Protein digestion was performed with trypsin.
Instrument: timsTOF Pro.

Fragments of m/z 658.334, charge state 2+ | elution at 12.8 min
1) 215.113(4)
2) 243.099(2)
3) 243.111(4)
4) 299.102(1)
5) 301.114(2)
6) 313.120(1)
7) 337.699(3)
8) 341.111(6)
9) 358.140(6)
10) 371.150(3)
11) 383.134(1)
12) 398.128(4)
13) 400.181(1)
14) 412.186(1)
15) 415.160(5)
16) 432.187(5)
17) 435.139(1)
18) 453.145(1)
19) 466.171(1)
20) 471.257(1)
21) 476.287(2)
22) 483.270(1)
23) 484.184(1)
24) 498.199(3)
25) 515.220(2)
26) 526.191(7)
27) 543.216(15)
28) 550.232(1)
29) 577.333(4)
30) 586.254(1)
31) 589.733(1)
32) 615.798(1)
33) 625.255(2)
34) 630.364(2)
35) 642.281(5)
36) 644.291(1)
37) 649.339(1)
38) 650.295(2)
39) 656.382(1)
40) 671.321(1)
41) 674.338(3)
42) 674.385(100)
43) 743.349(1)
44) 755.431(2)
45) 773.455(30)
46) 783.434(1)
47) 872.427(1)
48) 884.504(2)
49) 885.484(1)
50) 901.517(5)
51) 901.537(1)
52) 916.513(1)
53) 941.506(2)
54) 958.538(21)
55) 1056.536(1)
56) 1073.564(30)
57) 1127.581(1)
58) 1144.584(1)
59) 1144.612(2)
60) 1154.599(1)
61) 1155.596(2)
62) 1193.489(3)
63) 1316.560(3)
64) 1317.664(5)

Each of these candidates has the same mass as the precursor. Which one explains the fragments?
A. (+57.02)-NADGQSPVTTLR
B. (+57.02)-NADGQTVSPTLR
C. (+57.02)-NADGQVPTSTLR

Candidate C: (+57.02)-NADGQVPTSTLR.

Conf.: highly likely
Peak assignments: y4 at 476.287 | y5 at 577.333 | y6 at 674.385 | y6++ at 337.699 | y7 at 773.455 | y8 at 901.517 | y9 at 958.538 | y10 at 1073.564 | y11 at 1144.584 | b2 at 243.111 | b3 at 358.140 | b4 at 415.160 | b5 at 543.216 | b6 at 642.281 | y6-H2O at 656.382 | y9-NH3 at 941.506 | y9-NH3++ at 471.257 | y10-NH3 at 1056.536 | y11-NH3 at 1127.581 | b3-NH3 at 341.111 | b4-NH3 at 398.128 | b5-NH3 at 526.191 | b6-NH3 at 625.255 | a2 at 215.113 | p-H2O++ at 649.339 | internal-DGQ at 301.114